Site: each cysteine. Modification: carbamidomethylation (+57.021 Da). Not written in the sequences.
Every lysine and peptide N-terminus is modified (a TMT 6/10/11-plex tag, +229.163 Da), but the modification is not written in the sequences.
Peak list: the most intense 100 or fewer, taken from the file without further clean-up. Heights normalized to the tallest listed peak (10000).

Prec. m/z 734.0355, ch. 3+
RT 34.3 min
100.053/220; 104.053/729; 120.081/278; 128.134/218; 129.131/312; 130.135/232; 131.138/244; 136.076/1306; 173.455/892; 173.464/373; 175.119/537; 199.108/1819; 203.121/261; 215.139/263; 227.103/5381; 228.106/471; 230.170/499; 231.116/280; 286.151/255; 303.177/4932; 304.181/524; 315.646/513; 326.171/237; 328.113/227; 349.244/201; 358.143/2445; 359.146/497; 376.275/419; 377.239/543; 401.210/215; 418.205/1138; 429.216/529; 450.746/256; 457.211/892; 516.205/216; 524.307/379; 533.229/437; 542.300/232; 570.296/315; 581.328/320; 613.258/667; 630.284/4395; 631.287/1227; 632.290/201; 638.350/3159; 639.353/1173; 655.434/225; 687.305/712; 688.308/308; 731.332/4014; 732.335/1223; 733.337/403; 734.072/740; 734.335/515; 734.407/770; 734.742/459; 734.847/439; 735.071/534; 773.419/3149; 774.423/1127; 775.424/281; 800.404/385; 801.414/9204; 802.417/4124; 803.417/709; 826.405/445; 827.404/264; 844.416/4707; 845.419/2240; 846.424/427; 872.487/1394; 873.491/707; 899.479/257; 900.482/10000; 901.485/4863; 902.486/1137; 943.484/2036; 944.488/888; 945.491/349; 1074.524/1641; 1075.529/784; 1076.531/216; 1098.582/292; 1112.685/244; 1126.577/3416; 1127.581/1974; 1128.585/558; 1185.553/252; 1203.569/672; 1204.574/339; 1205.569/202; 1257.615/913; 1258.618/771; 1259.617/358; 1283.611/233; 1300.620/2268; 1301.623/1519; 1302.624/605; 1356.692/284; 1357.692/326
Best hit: FFGGYVPEMVLTPDDQR [near certain]
Modifications: only the fixed ones
Molecular formula: C98[13C]4H151N22[15N]O29S
Share of listed intensity explained: 92%
Bond coverage: 16 of 16
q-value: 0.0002
Protein: Methionine--tRNA ligase, cytoplasmic (MARS1, P56192)
Measured neutral mass: 2199.085 Da
Peaks accounted for: Imm-M (104.053), Imm-F (120.081), tag reporter (128.134), tag reporter (129.131), tag reporter (130.135), tag reporter (131.138), Imm-Y (136.076), y1 (175.119), int TP (199.108), int MV-CO (203.121), int LT (215.139), int PE (227.103), int PE isotope (228.106), intact tag (230.170), int MV (231.116), y2-NH3 (286.151), y2 (303.177), y2 isotope (304.181), y5 2+ (315.646), int VPE (326.171), int PDD (328.113), a1 (349.244), int PEM (358.143), int PEM isotope (359.146), b1 (377.239), y3 (418.205), int VPEM (457.211), y4-NH3 (516.205), b2 (524.307), y4 (533.229), int PEMVL (570.296), b3 (581.328), y5-NH3 (613.258), y5 (630.284), y5 isotope (631.287), y5 2nd isotope (632.290), b4 (638.350), b4 isotope (639.353), y6 (731.332), y6 isotope (732.335), y6 2nd isotope (733.337), a5 (773.419), a5 isotope (774.423), a5 2nd isotope (775.424), b5 (801.414), b5 isotope (802.417), b5 2nd isotope (803.417), y7-H2O (826.405), y7-H2O isotope (827.404), y7 (844.416), y7 isotope (845.419), y7 2nd isotope (846.424), a6 (872.487), a6 isotope (873.491), b6 (900.482), b6 isotope (901.485), b6 2nd isotope (902.486), y8 (943.484), y8 isotope (944.488), y8 2nd isotope (945.491), y9 (1074.524), y9 isotope (1075.529), y9 2nd isotope (1076.531), a8 (1098.582), b8 (1126.577), b8 isotope (1127.581), b8 2nd isotope (1128.585), y10-H2O (1185.553), y10 (1203.569), y10 isotope (1204.574), y10 2nd isotope (1205.569), b9 (1257.615), b9 isotope (1258.618), b9 2nd isotope (1259.617), y11 (1300.620), y11 isotope (1301.623), y11 2nd isotope (1302.624), b10 (1356.692), b10 isotope (1357.692)

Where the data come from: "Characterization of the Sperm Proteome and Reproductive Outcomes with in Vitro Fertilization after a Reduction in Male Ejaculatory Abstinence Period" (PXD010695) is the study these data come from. Taxonomy: Homo sapiens. The sample: material: sperm from semen; clinical group: normal. Enzyme: trypsin. The fragmentation method was HCD, and the measurements were made on Orbitrap Fusion.